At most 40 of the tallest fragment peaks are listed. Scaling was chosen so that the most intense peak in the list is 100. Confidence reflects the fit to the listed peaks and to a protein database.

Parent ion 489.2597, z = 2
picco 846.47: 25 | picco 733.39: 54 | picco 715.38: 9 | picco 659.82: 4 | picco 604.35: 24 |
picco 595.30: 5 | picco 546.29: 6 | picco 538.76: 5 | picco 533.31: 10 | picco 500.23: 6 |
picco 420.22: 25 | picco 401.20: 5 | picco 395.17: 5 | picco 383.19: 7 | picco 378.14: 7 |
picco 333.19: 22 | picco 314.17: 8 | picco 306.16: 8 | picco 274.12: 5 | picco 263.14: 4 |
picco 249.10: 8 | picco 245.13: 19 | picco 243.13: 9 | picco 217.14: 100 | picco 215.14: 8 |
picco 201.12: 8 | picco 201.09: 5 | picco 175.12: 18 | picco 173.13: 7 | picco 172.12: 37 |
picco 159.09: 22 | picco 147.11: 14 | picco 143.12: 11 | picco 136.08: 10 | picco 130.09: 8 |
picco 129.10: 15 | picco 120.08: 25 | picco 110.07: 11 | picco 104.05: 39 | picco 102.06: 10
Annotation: y1+ at 147.11; y2+ at 333.19; y3+ at 420.22; y4+ at 533.31; y5+ at 604.35; y6+ at 733.39; y7+ at 846.47; b2+ at 245.13; y1-H2O+ at 129.10; y1-NH3+ at 130.09; y6-H2O+ at 715.38; a2+ at 217.14; int(LS-CO) at 173.13; int(EA) at 201.09; int(LS) at 201.12; int(LE-CO) at 215.14; int(LE) at 243.13; int(SW) at 274.12; int(LEA) at 314.17; int(EALS) at 401.20; imm E at 102.06; imm M at 104.05; imm W at 159.09
Peptide candidates:
1. MLEALSWK: confident, 99%
Molecular formula: C45H72N10O12S
Error: -0.3 ppm
Intensity explained: 72%
Bond coverage: 7 of 7
Source protein: Cap-specific mRNA (nucleoside-2'-O-)-methyltransferase 2 (CMTR2, Q8IYT2)
Location: 449-456
Organism: Homo sapiens
Neutral mass: 976.505 Da
Order taken from the database: none

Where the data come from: Sample species: Homo sapiens. Sample conditions: material: bladder tissue; method: LC-MS/MS, Q Exactive HF. Protein digestion was performed with trypsin. Fragmentation: HCD.